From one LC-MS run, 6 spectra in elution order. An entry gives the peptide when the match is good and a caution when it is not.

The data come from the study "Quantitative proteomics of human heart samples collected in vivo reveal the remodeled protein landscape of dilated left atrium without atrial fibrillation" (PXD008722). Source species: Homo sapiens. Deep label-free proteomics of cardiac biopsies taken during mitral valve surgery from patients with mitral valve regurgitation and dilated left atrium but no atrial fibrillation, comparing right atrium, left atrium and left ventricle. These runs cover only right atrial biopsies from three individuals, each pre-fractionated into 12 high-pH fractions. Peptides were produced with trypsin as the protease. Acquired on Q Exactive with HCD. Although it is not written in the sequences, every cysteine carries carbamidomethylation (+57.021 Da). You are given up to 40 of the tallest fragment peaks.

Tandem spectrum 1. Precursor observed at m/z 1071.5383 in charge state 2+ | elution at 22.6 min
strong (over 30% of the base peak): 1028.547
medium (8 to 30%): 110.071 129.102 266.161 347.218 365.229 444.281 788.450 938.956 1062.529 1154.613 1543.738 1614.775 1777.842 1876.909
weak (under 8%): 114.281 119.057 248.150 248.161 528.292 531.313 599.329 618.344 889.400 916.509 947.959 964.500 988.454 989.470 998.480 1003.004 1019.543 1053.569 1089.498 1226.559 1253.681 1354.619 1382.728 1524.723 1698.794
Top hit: no confident match

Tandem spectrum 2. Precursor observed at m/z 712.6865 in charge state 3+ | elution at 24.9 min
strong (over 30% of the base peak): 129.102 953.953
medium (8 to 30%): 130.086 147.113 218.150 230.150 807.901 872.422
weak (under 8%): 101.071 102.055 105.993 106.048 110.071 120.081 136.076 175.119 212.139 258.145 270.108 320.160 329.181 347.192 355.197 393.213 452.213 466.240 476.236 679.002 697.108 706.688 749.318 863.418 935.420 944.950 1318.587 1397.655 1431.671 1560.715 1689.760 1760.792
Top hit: TKYETD(-18.01)AIQRTEELEEAK [0.20] / TKYET(-18.01)DAIQRTEELEEAK [0.05] / TKYETDAIQRT(-18.01)EELEEAK [0.05]
Same sequence; the site is what is uncertain.
Identified fragments (top candidate): [(147.11, "y_1 +K"), (218.15, "y_2 +A"), (347.19, "y_3 +E"), (476.24, "y_4 +E"), (807.90, "y_14++"), (872.42, "y_15++ +E"), (953.95, "y_16++ +Y"), (679.00, "y_17+++ +K"), (230.15, "b_2 +TK"), (393.21, "b_3 +Y"), (129.10, "y_1-H2O"), (130.09, "y_1-NH3"), (329.18, "y_3-H2O"), (863.42, "y_15-H2O++"), (944.95, "y_16-H2O++"), (212.14, "b_2-H2O"), (706.69, "precursor-H2O+++"), (270.11, "int. TD(-18.01)A"), (101.07, "immonium Q"), (102.06, "immonium E"), (136.08, "immonium Y")]

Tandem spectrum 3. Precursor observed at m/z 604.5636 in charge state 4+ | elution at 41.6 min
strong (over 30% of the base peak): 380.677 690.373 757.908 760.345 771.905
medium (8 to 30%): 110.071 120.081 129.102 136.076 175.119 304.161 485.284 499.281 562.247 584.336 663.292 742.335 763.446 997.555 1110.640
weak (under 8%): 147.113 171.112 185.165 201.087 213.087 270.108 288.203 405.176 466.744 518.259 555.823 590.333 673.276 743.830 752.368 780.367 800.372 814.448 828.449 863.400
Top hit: AEVPRPIPHIGPDYIPTEEER [0.99]
Monoisotopic mass: 2414.2230 Da
Bond coverage: 12 of 20
Identified fragments: [(175.12, "y_1 +R"), (304.16, "y_2 +E"), (562.25, "y_4 +EE"), (663.29, "y_5 +T"), (760.35, "y_6 +P"), (380.68, "y_6++"), (201.09, "b_2 +AE"), (763.45, "b_7"), (997.56, "b_9 +PH"), (499.28, "b_9++"), (1110.64, "b_10 +I"), (555.82, "b_10++"), (584.34, "b_11++ +G"), (690.37, "b_13++ +PD"), (771.91, "b_14++ +Y"), (828.45, "b_15++ +I"), (742.34, "y_6-H2O"), (171.11, "int. IG"), (213.09, "int. PD"), (270.11, "int. GPD"), (110.07, "immonium H"), (136.08, "immonium Y")]

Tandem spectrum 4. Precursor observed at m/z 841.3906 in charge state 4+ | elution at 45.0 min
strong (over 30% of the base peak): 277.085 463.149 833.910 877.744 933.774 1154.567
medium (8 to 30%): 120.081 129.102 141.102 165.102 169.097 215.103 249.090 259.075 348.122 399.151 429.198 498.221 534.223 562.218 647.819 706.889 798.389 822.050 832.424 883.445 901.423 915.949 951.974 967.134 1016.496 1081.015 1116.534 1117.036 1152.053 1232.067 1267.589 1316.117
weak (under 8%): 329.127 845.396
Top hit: M(+15.99)EADVPAPACAAEEHVAAMVPACEPSRQPPR at M+2 [0.99]
Monoisotopic mass: 3359.5155 Da
Bond coverage: 17 of 30
Identified fragments: [(647.82, "y_11++"), (798.39, "y_14++ +AMV"), (833.91, "y_15++ +A"), (883.45, "y_16++ +V"), (951.97, "y_17++ +H"), (1016.50, "y_18++ +E"), (1081.02, "y_19++ +E"), (1116.53, "y_20++ +A"), (1152.05, "y_21++ +A"), (1232.07, "y_22++ +C"), (1267.59, "y_23++ +A"), (845.40, "y_23+++"), (1316.12, "y_24++ +P"), (877.74, "y_24+++"), (901.42, "y_25+++ +A"), (933.77, "y_26+++ +P"), (277.09, "b_2 +M(+15.99)E"), (348.12, "b_3 +A"), (463.15, "b_4 +D"), (562.22, "b_5 +V"), (259.08, "b_2-H2O"), (399.15, "b_4-CH4SO"), (498.22, "b_5-CH4SO"), (249.09, "a_2"), (534.22, "a_5"), (141.10, "int. PA-CO"), (169.10, "int. PA"), (215.10, "int. DV"), (329.13, "int. PAC"), (1117.04, "y_20++ iso1")]

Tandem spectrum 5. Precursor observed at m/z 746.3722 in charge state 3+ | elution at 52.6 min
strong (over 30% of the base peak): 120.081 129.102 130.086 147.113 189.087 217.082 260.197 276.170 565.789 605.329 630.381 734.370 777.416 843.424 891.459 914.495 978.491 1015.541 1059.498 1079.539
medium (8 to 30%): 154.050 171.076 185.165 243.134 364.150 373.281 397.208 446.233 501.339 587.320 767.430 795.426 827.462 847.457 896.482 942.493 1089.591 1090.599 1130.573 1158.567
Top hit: SEFKLELD(-18.01)DVTSNM(+15.99)EQIIK [0.45] / SEFKLELDD(-18.01)VTSNM(+15.99)EQIIK [0.45]
Same sequence; the site is what is uncertain.
Identified fragments (top candidate): [(147.11, "y_1 +K"), (260.20, "y_2 +I"), (373.28, "y_3 +I"), (501.34, "y_4 +Q"), (630.38, "y_5 +E"), (777.42, "y_6 +M(+15.99)"), (891.46, "y_7 +N"), (446.23, "y_7++"), (978.49, "y_8 +S"), (1079.54, "y_9 +T"), (217.08, "b_2 +SE"), (364.15, "b_3 +F"), (605.33, "b_5 +KL"), (734.37, "b_6 +E"), (847.46, "b_7 +L"), (1059.50, "b_9 +D(-18.01)D"), (1158.57, "b_10 +V"), (129.10, "y_1-H2O"), (130.09, "y_1-NH3"), (827.46, "y_7-CH4SO"), (914.50, "y_8-CH4SO"), (1015.54, "y_9-CH4SO"), (587.32, "b_5-H2O"), (189.09, "a_2"), (1130.57, "a_10"), (243.13, "int. LE"), (276.17, "int. FK"), (120.08, "immonium F")]

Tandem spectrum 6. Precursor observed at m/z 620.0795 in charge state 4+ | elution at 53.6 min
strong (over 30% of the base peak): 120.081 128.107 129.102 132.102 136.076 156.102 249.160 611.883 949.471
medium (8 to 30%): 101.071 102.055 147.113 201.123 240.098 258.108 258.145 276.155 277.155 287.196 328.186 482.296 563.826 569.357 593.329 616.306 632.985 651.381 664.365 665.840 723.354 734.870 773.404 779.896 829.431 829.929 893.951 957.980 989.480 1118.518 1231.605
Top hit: unassigned